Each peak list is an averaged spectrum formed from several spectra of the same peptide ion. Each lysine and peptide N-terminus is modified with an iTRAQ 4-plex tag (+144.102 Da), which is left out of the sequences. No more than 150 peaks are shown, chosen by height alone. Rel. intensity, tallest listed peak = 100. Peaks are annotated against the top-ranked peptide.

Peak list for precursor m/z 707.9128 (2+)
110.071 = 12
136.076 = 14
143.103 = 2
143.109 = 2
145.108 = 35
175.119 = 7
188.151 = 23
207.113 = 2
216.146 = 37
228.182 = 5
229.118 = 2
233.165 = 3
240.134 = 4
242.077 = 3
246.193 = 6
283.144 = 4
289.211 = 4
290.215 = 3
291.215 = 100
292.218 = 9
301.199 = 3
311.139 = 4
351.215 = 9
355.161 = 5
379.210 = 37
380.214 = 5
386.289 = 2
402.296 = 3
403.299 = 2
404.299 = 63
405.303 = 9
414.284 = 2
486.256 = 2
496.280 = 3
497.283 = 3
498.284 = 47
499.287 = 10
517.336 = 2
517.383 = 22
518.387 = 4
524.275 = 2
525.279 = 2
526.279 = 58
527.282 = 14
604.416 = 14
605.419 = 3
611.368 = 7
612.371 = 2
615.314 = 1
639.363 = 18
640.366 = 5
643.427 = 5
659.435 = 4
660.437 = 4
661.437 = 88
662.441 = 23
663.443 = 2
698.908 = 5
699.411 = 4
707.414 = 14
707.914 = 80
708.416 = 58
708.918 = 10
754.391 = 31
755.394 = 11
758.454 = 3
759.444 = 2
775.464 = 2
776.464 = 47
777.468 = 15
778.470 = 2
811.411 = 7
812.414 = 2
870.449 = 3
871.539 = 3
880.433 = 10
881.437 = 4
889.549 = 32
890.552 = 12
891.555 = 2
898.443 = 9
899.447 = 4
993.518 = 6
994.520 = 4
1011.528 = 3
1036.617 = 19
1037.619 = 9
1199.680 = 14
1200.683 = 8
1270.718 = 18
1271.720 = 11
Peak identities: {"136.076": "immonium Y", "145.108": "whole tag", "188.151": "a1+", "216.146": "b1+", "229.118": "int. LD", "283.144": "int. YF-CO", "291.215": "y1+", "292.218": "y1+ iso1", "311.139": "int. YF", "351.215": "a2+", "379.210": "b2+", "380.214": "b2+ iso1", "386.289": "y2-H2O+", "404.299": "y2+", "405.303": "y2+ iso1", "498.284": "a3+", "499.287": "a3+ iso1", "517.383": "y3+", "518.387": "y3+ iso1", "526.279": "b3+", "527.282": "b3+ iso1", "604.416": "y4+", "605.419": "y4+ iso1", "611.368": "a4+", "612.371": "a4+ iso1", "639.363": "b4+", "640.366": "b4+ iso1", "643.427": "y5-H2O+", "661.437": "y5+", "662.441": "y5+ iso1", "663.443": "y5+ iso2", "698.908": "precursor-H2O++", "699.411": "precursor-H2O++ iso1", "707.914": "precursor++", "708.416": "precursor++ iso1", "708.918": "precursor++ iso2", "754.391": "b5+", "755.394": "b5+ iso1", "758.454": "y6-H2O+", "759.444": "y6-NH3+", "776.464": "y6+", "777.468": "y6+ iso1", "778.470": "y6+ iso2", "811.411": "b6+", "812.414": "b6+ iso1", "870.449": "a7+", "871.539": "y7-H2O+", "880.433": "b7-H2O+", "881.437": "b7-H2O+ iso1", "889.549": "y7+", "890.552": "y7+ iso1", "891.555": "y7+ iso2", "898.443": "b7+", "899.447": "b7+ iso1", "993.518": "b8-H2O+", "994.520": "b8-H2O+ iso1", "1011.528": "b8+", "1036.617": "y8+", "1037.619": "y8+ iso1", "1199.680": "y9+", "1200.683": "y9+ iso1"}
Possible identities:
- AYFLDGSLLK [firm, 99%]
Monoisotopic mass: 1413.8111 Da
Explained intensity: 89%
Residues the ladder does not order: none

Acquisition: The sample comes from Plasmodium falciparum. Fragmentation type: HCD.